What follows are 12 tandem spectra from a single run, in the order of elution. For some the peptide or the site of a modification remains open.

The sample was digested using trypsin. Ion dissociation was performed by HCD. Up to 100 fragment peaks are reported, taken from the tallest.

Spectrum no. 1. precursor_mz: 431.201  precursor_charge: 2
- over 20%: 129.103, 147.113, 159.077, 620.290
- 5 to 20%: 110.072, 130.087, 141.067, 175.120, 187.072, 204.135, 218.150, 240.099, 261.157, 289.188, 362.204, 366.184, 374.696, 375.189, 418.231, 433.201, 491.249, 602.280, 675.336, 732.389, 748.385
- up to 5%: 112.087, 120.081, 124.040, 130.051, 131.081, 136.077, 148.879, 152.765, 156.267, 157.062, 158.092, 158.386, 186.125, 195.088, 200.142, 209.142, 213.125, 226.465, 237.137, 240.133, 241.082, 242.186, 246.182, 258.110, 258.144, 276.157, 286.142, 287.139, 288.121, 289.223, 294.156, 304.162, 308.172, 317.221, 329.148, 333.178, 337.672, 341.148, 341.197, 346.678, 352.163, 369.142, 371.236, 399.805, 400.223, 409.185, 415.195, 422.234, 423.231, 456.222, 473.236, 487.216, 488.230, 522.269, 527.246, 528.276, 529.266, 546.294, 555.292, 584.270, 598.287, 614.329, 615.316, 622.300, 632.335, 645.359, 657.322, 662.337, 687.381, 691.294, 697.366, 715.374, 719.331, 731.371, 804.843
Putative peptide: GEEQEAAK
Match confidence: 95%
Elemental formula: C34H56N10O16
Monoisotopic mass: 860.3876 Da
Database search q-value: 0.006
Peak identities:
129.10  y1-H2O
130.09  y1-NH3
147.11  y1
159.08  a2
187.07  b2
200.14  y2-H2O
218.15  y2
288.12  a3
289.19  y3
329.15  internal QEA
400.22  y4-H2O
418.23  y4
528.28  y5-H2O
529.27  y5-NH3
546.29  y5
657.32  y6-H2O
675.34  y6
Likely also present: KSAEQAVK [z=2] - y2 246.18, y3 317.22, b6 615.32, y6 645.36, y7 732.39

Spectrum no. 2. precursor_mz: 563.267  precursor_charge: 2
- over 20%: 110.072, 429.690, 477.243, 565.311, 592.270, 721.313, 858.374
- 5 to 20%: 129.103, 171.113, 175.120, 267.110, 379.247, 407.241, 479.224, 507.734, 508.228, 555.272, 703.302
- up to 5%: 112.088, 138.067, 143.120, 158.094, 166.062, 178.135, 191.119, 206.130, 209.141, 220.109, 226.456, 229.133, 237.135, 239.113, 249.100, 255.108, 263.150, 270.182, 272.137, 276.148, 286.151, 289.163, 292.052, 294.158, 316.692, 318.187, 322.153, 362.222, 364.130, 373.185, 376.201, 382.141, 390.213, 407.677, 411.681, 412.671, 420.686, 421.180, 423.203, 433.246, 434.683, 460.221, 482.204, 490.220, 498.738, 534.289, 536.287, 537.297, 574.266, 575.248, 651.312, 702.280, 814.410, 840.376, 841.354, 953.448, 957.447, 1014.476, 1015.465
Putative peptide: ERSSFNTER
Match confidence: 45%
Peak identities:
112.09  immonium R-NH3
158.09  y1-NH3
175.12  y1
286.15  b2
373.19  b3
460.22  b4
498.74  y8(2+)
721.31  b6
840.38  y7

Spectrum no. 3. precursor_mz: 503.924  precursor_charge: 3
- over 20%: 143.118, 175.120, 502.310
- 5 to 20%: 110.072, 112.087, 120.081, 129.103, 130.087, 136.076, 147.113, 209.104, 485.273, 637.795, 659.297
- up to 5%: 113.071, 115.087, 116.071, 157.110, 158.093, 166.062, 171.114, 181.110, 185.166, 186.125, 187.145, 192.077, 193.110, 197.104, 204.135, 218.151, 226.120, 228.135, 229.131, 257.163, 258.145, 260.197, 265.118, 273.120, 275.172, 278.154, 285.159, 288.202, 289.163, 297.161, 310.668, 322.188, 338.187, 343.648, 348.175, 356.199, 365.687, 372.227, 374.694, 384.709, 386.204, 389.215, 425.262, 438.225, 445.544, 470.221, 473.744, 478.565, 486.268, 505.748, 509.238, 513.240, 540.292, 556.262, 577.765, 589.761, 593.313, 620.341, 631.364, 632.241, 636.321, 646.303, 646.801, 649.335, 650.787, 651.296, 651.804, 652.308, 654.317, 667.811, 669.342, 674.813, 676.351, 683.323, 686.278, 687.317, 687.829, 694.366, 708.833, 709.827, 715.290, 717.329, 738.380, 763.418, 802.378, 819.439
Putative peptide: IRHGETFEDHLR
Match confidence: 95%
Elemental formula: C65H100N22O20
Monoisotopic mass: 1508.7484 Da
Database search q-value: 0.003
Peak identities:
110.07  immonium H
112.09  immonium R-NH3
120.08  immonium F
157.11  y1-H2O
158.09  y1-NH3
175.12  y1
288.20  y2
297.16  b5(2+)
425.26  y3
540.29  y4
593.31  b5
652.31  y5-NH3
669.34  y5
676.35  b6-H2O
694.37  b6

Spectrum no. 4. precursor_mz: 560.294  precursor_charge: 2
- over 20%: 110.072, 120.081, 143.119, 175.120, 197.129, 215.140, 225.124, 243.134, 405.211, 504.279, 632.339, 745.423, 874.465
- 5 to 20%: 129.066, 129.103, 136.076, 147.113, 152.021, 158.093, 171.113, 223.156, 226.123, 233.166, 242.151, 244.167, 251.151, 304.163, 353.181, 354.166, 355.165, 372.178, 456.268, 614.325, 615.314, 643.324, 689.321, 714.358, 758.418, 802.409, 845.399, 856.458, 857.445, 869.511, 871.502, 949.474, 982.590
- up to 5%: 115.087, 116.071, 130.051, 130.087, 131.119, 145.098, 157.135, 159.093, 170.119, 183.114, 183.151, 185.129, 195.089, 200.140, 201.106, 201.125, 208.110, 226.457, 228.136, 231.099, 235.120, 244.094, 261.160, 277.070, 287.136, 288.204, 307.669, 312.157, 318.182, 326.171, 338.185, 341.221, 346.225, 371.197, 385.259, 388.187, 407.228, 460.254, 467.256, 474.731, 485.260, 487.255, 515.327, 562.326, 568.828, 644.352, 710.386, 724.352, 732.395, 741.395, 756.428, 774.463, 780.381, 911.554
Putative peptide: AVFLNDEGVR
Match confidence: 35%
Peak identities:
120.08  immonium F
143.12  a2
158.09  y1-NH3
171.11  b2
175.12  y1
318.18  b3
460.25  y4
689.32  y6
802.41  y7
949.47  y8

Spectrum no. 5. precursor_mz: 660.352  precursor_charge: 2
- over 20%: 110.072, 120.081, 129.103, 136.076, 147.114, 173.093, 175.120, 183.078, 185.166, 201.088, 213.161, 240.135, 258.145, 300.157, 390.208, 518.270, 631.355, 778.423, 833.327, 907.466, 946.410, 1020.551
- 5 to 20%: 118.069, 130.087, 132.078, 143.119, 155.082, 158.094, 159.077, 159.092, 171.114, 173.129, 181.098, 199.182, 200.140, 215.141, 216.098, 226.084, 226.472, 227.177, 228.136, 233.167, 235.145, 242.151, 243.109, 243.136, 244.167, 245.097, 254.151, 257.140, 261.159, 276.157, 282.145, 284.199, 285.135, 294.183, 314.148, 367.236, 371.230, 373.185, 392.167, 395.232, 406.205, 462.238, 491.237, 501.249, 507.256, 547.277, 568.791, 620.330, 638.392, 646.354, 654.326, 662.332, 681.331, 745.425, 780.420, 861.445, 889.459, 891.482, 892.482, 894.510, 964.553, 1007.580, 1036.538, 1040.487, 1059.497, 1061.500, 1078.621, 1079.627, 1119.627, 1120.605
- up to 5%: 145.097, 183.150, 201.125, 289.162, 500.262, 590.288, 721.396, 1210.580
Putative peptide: EAVIEFIQTNR
Match confidence: 99%
Elemental formula: C58H94N16O19
Monoisotopic mass: 1318.6881 Da
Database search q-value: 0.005
Peak identities:
120.08  immonium F
143.12  internal AV-CO
158.09  y1-NH3
171.11  internal AV
173.09  a2
175.12  y1
183.08  b2-H2O
185.17  internal VI-CO
201.09  b2
213.16  internal VI
215.14  internal IE-CO
216.10  internal TN
233.17  internal FI-CO
242.15  internal IQ
243.14  internal IE
261.16  internal FI
282.15  b3-H2O
284.20  internal AVI
289.16  y2
300.16  b3
373.19  y3-NH3
390.21  y3
395.23  b4-H2O
500.26  y4-H2O
501.25  y4-NH3
518.27  y4
631.36  y5
778.42  y6
889.46  y7-H2O
907.47  y7
1020.55  y8
1119.63  y9

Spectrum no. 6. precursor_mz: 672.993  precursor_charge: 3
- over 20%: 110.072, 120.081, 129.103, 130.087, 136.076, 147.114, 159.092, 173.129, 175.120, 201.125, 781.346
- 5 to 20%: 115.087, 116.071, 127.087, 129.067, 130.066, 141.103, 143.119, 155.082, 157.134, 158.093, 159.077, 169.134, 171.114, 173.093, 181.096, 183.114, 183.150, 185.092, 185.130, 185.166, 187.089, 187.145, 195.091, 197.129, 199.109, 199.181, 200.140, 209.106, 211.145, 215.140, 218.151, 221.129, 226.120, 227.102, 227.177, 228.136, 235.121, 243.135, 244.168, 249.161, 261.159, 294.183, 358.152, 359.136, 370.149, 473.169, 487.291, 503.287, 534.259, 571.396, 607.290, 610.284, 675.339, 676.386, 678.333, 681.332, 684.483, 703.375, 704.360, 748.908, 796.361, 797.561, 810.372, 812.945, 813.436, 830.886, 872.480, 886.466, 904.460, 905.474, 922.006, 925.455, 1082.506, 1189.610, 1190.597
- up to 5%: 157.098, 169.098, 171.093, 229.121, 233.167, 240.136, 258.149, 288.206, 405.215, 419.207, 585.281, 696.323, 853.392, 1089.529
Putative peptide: unassigned

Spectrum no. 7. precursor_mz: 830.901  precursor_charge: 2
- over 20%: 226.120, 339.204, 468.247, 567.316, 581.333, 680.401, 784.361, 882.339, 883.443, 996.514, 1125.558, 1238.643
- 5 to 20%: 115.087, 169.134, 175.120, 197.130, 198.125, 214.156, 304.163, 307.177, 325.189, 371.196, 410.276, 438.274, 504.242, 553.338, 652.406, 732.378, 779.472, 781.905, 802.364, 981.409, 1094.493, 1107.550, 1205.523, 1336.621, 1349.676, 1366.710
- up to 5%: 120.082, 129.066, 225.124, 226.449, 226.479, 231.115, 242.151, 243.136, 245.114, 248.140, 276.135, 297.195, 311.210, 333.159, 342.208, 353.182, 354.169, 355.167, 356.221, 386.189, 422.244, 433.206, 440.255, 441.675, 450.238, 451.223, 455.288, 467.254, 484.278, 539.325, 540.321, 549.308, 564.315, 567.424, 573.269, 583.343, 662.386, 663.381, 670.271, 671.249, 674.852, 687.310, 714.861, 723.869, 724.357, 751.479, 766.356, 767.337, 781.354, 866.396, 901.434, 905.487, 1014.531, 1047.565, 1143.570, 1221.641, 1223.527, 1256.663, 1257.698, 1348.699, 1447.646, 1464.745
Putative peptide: not identified

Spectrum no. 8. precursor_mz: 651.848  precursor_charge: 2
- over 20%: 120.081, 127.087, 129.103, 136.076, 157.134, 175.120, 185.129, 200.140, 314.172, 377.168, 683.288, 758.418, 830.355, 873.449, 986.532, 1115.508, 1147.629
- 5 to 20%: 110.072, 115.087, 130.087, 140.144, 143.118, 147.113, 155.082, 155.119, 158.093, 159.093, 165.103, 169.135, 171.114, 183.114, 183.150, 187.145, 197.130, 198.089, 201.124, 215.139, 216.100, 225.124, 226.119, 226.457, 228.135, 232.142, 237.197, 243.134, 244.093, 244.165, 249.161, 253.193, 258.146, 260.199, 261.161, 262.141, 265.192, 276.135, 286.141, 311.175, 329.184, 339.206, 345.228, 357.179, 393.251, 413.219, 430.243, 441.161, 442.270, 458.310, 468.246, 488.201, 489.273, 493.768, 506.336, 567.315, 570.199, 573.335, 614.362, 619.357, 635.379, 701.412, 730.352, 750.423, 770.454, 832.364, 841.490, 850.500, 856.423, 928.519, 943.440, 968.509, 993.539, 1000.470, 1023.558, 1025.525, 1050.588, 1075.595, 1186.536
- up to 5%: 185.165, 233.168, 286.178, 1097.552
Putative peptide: QSTIGDVLNDLK
Match confidence: 35%
Lower-ranked matches: QSTVGDVLNEIK, probability 10%
More than one sequence is compatible with the scan.
Peak identities (top candidate):
129.10  y1-H2O
130.09  y1-NH3
147.11  y1
198.09  b2-H2O
216.10  b2
260.20  y2
489.27  y4
701.41  y6

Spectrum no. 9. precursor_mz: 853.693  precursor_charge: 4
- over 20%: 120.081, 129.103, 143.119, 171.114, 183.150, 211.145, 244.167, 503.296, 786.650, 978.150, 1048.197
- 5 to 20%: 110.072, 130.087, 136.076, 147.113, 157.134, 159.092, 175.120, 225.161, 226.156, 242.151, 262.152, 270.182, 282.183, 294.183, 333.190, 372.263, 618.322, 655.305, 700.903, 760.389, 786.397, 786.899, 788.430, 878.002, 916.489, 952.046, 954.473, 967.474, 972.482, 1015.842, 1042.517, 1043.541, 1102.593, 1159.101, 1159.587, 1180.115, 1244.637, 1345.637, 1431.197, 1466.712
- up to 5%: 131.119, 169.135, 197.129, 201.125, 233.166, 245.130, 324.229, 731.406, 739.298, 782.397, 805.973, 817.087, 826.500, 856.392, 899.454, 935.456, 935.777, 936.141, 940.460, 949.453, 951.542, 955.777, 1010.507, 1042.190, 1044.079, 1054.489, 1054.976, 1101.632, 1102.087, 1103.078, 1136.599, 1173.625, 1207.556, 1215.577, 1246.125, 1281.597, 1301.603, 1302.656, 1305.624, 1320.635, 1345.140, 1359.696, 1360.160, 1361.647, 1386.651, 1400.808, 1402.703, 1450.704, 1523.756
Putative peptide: no peptide assigned

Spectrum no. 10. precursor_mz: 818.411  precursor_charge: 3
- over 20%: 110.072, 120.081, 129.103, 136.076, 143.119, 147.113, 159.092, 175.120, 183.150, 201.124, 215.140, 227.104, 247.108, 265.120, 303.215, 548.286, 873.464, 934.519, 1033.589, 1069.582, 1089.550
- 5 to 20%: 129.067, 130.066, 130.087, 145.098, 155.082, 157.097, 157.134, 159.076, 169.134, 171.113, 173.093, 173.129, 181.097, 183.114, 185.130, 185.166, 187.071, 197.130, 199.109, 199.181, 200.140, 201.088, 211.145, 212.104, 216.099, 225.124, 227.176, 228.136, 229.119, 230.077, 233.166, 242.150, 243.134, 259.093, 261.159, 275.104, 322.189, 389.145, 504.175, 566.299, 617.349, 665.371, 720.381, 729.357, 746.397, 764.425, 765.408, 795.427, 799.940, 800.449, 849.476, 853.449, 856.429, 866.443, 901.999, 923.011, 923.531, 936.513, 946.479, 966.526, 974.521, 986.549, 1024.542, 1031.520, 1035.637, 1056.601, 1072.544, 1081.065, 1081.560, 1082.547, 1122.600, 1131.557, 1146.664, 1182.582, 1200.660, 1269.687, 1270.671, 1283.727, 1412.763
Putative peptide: EYNDSFVSVEHLVLGFAQDKR
Match confidence: 99%
Elemental formula: C110H165N29O35
Monoisotopic mass: 2452.2023 Da
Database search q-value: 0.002
Peak identities:
110.07  immonium H
120.08  immonium F
136.08  immonium Y
175.12  y1
265.12  a2
275.10  b2-H2O
303.22  y2
389.15  b3-H2O
504.18  b4-H2O
746.40  y6-H2O
799.94  y14(2+)
800.45  y14(2+) isotope
849.48  y15(2+)
923.01  y16(2+)
934.52  y8
966.53  y17(2+)
1033.59  y9
1072.54  y19-NH3(2+)
1081.07  y19(2+)
1081.56  y19(2+) isotope
1131.56  b20-NH3(2+)
1146.66  y10
1283.73  y11
1412.76  y12

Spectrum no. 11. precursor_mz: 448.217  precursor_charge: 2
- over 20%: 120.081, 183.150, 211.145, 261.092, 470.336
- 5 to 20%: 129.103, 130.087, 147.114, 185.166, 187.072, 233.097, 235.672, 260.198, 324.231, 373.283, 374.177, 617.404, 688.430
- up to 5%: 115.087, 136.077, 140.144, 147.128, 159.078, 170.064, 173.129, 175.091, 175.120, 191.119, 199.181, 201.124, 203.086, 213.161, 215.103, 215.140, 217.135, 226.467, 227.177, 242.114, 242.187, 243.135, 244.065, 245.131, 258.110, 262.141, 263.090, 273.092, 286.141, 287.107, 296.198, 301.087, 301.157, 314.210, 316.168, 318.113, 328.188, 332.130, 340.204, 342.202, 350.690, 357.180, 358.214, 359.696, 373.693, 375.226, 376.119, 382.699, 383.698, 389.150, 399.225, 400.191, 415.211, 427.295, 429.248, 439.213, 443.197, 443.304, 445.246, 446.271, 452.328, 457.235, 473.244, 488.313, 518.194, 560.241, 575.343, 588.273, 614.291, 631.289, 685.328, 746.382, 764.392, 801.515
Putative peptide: MEM(ox)LDLK
Match confidence: 95%
Elemental formula: C37H66N8O13S2
Monoisotopic mass: 894.4191 Da
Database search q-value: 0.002
Peak identities:
129.10  y1-H2O
130.09  y1-NH3
147.11  y1
233.10  a2
242.19  y2-H2O
260.20  y2
261.09  b2
342.20  internal LDL
373.69  y6-H2O(2+)
375.23  y3
382.70  y6(2+)
439.21  precursor-H2O(2+)
488.31  y4
685.33  b6-CH4SO
746.38  y6-H2O
764.39  y6

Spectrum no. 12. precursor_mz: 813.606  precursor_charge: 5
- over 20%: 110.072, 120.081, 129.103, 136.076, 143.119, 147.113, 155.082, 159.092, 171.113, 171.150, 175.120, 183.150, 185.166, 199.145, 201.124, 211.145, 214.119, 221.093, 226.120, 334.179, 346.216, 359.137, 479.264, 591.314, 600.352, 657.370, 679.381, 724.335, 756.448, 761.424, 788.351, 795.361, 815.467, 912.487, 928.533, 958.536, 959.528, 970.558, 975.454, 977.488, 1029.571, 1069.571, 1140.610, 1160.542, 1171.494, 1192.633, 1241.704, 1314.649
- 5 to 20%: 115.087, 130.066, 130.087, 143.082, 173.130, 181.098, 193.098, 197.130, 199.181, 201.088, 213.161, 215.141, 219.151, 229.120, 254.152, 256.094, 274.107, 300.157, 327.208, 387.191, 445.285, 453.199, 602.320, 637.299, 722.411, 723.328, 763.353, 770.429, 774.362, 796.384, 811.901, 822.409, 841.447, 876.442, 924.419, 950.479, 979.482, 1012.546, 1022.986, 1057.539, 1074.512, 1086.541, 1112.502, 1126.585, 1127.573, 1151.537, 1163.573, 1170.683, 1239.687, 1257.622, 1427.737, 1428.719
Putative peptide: VVFVPDYNVSVAEVLIPGSELSQHISTAGMEASGTSNMK
Match confidence: 90%
Elemental formula: C177H283N45O60S2
Monoisotopic mass: 4062.9918 Da
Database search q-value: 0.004
Peak identities:
110.07  immonium H
120.08  immonium F
129.10  y1-H2O
130.09  y1-NH3
136.08  immonium Y
147.11  y1
171.15  a2
199.15  b2
256.09  internal GSE-H2O
274.11  internal GSE
300.16  internal VAE
346.22  b3
387.19  internal SVAE
445.29  b4
637.30  y6
657.37  b6
724.34  y7
795.36  y8
924.42  y9
975.45  y19(2+)
1074.51  y21-H2O(2+)
1151.54  y23-H2O(2+)
1160.54  y23(2+)
1314.65  y26-NH3(2+)
Likely also present: AANQVAGEILSFFTR [z=2] - b2 143.08, y1 175.12, y6 770.43, y9 1069.57, y10 1140.61, y11 1239.69